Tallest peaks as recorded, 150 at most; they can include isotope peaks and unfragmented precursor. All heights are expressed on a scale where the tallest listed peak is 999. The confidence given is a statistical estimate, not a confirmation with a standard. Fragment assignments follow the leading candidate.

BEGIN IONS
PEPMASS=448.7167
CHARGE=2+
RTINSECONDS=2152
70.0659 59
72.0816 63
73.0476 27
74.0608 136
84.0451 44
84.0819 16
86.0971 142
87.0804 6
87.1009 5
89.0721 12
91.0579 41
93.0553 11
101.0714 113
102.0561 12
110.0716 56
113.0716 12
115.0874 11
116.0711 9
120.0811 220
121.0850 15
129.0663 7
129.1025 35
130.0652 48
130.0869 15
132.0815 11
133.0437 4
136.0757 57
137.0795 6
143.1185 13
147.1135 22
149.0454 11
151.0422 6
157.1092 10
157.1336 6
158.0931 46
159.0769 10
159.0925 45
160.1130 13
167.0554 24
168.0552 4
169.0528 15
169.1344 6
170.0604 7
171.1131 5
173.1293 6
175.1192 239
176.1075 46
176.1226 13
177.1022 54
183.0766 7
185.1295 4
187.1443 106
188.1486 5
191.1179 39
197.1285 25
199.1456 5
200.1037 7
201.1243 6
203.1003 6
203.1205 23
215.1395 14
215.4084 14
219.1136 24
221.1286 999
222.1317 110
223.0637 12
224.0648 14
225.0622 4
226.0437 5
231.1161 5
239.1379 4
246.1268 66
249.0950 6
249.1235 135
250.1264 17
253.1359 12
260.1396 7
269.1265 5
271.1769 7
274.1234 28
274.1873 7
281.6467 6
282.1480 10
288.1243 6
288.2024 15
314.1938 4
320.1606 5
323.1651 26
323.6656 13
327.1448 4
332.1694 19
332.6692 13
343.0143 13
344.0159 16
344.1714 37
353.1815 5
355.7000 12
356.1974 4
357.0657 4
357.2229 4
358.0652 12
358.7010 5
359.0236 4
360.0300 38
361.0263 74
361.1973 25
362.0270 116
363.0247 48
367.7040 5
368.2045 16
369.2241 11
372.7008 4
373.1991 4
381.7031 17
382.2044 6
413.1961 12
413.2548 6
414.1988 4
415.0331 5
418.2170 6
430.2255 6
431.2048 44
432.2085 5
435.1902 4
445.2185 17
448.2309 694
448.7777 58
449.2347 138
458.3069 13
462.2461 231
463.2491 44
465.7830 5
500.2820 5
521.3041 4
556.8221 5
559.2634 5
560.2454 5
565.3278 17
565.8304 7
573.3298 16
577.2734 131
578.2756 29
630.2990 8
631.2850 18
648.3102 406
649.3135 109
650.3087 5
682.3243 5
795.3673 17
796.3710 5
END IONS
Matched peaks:
- 175.1192: y1
- 361.1973: y2
- 462.2461: y3
- 577.2734: y4
- 648.3102: y5
- 249.1235: b2
- 320.1606: b3
- 435.1902: b4
- 157.1092: y1-H2O
- 158.0931: y1-NH3
- 344.1714: y2-NH3
- 445.2185: y3-NH3
- 559.2634: y4-H2O
- 560.2454: y4-NH3
- 630.2990: y5-H2O
- 631.2850: y5-NH3
- 231.1161: b2-H2O
- 74.0608: a1
- 221.1286: a2
- 191.1179: int. FA-CO
- 219.1136: int. FA
- 120.0811: imm(F)
- 159.0925: imm(W)
- 121.0850: imm(F) isotope
- 176.1226: y1 isotope
- 222.1317: a2 isotope
- 250.1264: b2 isotope
- 463.2491: y3 isotope
- 578.2756: y4 isotope
- 649.3135: y5 isotope
Potential peptides:
  TFADTWR (0.99)
PTMs: none | Molecular formula: C41H57N11O12 | Precursor error: +0.0 ppm | Intensity explained: 50% | Backbone bonds with an ion: 5 of 6 | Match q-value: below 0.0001 | Protein: FMN dependent NADH:quinone oxidoreductase (azoR, Q0RN11) | Residues: 24-30 | Organism: Frankia alni | Observed mass: 895.419 Da

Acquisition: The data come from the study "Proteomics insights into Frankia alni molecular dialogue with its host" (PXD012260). The sample was taken from Frankia alni ACN14a. The sample: strain: ACN14a. Proteolysis: trypsin. Mass spectrometer used: Q Exactive.